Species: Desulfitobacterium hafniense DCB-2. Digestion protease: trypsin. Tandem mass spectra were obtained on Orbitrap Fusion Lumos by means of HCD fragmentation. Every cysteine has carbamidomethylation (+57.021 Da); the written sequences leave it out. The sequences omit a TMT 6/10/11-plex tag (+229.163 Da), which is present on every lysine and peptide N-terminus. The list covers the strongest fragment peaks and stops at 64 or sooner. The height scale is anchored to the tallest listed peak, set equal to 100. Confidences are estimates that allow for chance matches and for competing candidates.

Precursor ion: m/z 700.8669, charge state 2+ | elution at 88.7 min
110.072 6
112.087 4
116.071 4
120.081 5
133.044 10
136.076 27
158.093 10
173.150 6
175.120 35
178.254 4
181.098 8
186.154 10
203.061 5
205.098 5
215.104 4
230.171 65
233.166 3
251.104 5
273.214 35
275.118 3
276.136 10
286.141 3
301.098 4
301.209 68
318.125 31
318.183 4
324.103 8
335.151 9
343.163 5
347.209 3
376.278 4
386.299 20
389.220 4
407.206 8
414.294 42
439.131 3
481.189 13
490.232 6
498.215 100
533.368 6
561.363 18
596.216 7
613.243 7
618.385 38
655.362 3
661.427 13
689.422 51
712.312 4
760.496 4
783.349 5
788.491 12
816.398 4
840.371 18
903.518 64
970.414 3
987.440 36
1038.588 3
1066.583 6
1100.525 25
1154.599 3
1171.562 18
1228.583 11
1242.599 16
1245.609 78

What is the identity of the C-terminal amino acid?
R = arginine.

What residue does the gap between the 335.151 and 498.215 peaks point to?
Difference 163.064, in line with tyrosine (Y) (residue mass 163.063).

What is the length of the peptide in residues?
A total of 10 residues.

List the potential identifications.
AIFGAVDYCR (confidence 99%)

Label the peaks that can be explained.
498.215 is y3, 301.209 is b1, 230.171 is intact tag, 903.518 is b7, 689.422 is b5, 414.294 is b2, 618.385 is b4, 987.440 is y8, 175.120 is y1, 273.214 is a1, 318.125 is y2-NH3, 136.076 is imm Y, 1100.525 is y9, 386.299 is a2, 840.371 is y7, 561.363 is b3, 661.427 is a5, 481.189 is y3-NH3, 788.491 is b6, 276.136 is internal FGA, 133.044 is imm C(cam), 158.093 is y1-NH3, 335.151 is y2, 324.103 is internal YC, 596.216 is y4-NH3, 613.243 is y4, 1066.583 is b8, 533.368 is a3, 205.098 is internal FG, 120.081 is imm F, 343.163 is internal GAVD, 783.349 is y6, 215.104 is internal VD, 760.496 is a6, 112.087 is imm R-NH3, 712.312 is y5, 318.183 is internal IFG, 389.220 is internal IFGA, 970.414 is y8-NH3, 286.141 is internal AVD, 439.131 is internal DYC, 1038.588 is a8

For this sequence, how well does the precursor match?
The calculated m/z comes out at 700.8633, for an error of +5.1 ppm.

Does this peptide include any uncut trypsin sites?
No missed sites.

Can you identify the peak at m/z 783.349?
Ion y6 is the peak at m/z 783.349: the last 6 residues (AVDYCR), charge 1+.

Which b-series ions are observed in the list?
b1, b2, b3, b4, b5, b6, b7 and b8.